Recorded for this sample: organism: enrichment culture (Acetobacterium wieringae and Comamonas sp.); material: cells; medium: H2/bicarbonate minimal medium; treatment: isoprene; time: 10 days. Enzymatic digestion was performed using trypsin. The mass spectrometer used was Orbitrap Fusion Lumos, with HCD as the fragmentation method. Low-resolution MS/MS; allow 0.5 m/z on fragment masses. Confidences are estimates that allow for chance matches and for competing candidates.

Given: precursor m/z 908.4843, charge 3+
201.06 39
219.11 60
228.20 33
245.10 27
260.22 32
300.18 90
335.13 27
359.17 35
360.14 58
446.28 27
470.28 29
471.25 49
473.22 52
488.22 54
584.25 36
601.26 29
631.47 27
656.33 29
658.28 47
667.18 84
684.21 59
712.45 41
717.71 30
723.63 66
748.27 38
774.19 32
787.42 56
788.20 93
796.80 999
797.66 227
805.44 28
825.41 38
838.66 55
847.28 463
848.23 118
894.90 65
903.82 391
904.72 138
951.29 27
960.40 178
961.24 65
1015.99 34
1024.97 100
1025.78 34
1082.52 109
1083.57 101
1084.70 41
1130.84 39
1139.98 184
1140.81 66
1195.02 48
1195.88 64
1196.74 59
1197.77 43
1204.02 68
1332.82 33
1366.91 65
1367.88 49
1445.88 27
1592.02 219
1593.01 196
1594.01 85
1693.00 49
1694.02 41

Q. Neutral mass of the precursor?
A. 2722.431 Da, calculated as (m/z − 1.00728) × 3.

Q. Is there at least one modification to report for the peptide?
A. No reportable modification.

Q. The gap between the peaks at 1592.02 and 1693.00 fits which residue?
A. It works out to 100.98, which fits threonine (T) (residue mass 101.05).

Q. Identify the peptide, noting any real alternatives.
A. MSVQDDEILTPQGLINTRPVNAALK (confident, 99%)

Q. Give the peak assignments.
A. 201.06 [b2-H2O], 219.11 [b2], 260.22 [y2], 300.18 [b3-H2O], 446.28 [b4], 658.28 [b6-H2O], 684.21 [y13²⁺], 712.45 [y7], 748.27 [y14²⁺], 796.80 [y15²⁺], 805.44 [b7], 847.28 [y16²⁺], 903.82 [y17²⁺], 960.40 [y18²⁺], 1024.97 [y19²⁺], 1082.52 [y20²⁺], 1139.98 [y21²⁺], 1204.02 [y22²⁺], 1366.91 [y13], 1367.88 [y13 isotope], 1592.02 [y15], 1593.01 [y15 isotope], 1693.00 [y16], 1694.02 [y16 isotope]

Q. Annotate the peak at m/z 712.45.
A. For m/z 712.45, the assignment is y7: the last 7 residues (PVNAALK), charge 1+.

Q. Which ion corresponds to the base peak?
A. m/z 796.80, ion y15²⁺, the last 15 residues (PQGLINTRPVNAALK), charge 2+.